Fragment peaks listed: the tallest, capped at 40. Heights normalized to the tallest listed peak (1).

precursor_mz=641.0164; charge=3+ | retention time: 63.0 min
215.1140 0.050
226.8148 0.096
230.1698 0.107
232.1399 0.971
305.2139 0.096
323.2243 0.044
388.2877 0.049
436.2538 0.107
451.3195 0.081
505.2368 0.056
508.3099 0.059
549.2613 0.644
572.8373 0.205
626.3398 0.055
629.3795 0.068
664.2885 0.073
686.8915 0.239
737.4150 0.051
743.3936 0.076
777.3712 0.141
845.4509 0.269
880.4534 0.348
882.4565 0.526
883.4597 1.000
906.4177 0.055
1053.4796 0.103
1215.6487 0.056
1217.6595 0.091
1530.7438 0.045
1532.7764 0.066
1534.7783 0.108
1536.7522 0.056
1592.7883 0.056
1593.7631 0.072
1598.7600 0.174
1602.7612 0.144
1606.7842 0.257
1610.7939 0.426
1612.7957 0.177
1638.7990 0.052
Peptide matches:
1) [TMTpro]-MK[TMTpro]FELDTTDGR (prob. 99%)
PTMs: a TMTpro tag on the N-terminus and a TMTpro tag on K2
Error: +0.1 ppm
Bond coverage: 8 of 10
Order not fixed by the main ion series: T8-D9, G10-R11
Peak assignments:
215.1140 0.050 "y_2-NH3"
226.8148 0.096 "?"
230.1698 0.107 "?"
232.1399 0.971 "y_2"
305.2139 0.096 "cleaved tag"
323.2243 0.044 "?"
388.2877 0.049 "?"
436.2538 0.107 "b_1"
451.3195 0.081 "?"
505.2368 0.056 "?"
508.3099 0.059 "b_3(2+)"
549.2613 0.644 "y_5"
572.8373 0.205 "b_4(2+)"
626.3398 0.055 "?"
629.3795 0.068 "b_5(2+)"
664.2885 0.073 "y_6"
686.8915 0.239 "b_6(2+)"
737.4150 0.051 "b_7(2+)"
743.3936 0.076 "y_10(2+)"
777.3712 0.141 "y_7"
845.4509 0.269 "b_9(2+)"
880.4534 0.348 "?"
882.4565 0.526 "?"
883.4597 1.000 "?"
906.4177 0.055 "y_8"
1053.4796 0.103 "y_9"
1215.6487 0.056 "?"
1217.6595 0.091 "?"
1530.7438 0.045 "?"
1532.7764 0.066 "?"
1534.7783 0.108 "?"
1536.7522 0.056 "?"
1592.7883 0.056 "?"
1593.7631 0.072 "?"
1598.7600 0.174 "?"
1602.7612 0.144 "?"
1606.7842 0.257 "?"
1610.7939 0.426 "?"
1612.7957 0.177 "?"
1638.7990 0.052 "?"

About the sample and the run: Cleaved with trypsin. The peptides were measured on Orbitrap Fusion Lumos.